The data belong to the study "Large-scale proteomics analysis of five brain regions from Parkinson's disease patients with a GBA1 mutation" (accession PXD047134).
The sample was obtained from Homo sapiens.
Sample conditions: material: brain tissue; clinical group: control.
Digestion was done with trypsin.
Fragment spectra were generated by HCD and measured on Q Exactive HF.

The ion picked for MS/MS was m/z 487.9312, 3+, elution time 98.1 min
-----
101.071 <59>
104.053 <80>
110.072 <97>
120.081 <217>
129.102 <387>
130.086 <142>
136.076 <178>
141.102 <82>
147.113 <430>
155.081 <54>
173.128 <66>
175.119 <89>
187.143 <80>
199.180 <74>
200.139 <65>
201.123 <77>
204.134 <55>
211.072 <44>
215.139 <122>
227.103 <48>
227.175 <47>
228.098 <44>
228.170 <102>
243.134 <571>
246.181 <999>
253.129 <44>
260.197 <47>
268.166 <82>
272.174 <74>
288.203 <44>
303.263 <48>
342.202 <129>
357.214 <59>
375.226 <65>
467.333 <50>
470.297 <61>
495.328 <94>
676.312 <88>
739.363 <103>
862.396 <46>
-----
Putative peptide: KVPGLPMSDQYVK, probability 0.90
Modified residues: none; Intensity explained: 53%; Bonds covered: 5 of 12; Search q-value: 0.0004; Protein's organism: Homo sapiens; Termini: one end was not made by the enzyme
Fragment matches:
246.181  y2
147.113  y1
129.102  y1-18
136.076  imm Y
130.086  y1-17
739.363  y6
228.170  b2
495.328  b5
268.166  internal PGL
104.053  imm M
101.071  imm Q
155.081  internal PG
467.333  a5